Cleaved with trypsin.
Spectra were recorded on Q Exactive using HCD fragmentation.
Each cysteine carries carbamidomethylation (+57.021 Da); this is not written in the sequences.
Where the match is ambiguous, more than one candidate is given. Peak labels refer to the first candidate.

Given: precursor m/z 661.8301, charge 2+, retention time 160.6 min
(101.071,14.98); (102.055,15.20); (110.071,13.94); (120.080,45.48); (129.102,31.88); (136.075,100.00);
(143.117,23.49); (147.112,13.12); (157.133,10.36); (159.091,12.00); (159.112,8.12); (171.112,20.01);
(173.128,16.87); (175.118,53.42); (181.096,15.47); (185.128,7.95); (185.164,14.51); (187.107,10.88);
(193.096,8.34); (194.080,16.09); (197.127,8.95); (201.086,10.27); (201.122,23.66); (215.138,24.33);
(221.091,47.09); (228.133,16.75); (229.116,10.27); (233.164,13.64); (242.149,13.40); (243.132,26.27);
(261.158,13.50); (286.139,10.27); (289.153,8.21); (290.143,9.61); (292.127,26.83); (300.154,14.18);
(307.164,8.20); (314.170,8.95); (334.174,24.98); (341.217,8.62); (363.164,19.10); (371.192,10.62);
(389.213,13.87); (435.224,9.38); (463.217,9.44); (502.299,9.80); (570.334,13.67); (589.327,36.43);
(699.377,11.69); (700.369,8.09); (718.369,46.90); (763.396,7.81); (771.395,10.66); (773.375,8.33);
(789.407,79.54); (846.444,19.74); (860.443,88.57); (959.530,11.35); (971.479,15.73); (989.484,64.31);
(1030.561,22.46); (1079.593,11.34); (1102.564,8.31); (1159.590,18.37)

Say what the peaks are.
[(102.055, "imm E"), (136.075, "imm Y"), (143.117, "internal GL-CO"), (171.112, "internal GL"), (173.128, "internal SI-CO"), (175.118, "y1"), (193.096, "a2"), (201.086, "internal EA"), (201.122, "internal SI"), (215.138, "internal LE-CO"), (221.091, "b2"), (243.132, "internal LE"), (290.143, "y2"), (300.154, "internal GLE"), (314.170, "internal LEA"), (334.174, "b3"), (371.192, "internal GLEA"), (389.213, "y3"), (435.224, "a4"), (463.217, "b4"), (502.299, "y4"), (589.327, "y5"), (718.369, "y6"), (771.395, "y7-H2O"), (789.407, "y7"), (860.443, "y8"), (971.479, "y9-H2O"), (989.484, "y9"), (1102.564, "y10"), (1159.590, "y11")]

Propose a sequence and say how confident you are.
YGLEAAESIVDR - secure, 99%

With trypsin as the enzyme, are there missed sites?
None.

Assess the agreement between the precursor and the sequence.
Theoretical m/z = 661.8330, thus error = -4.3 ppm.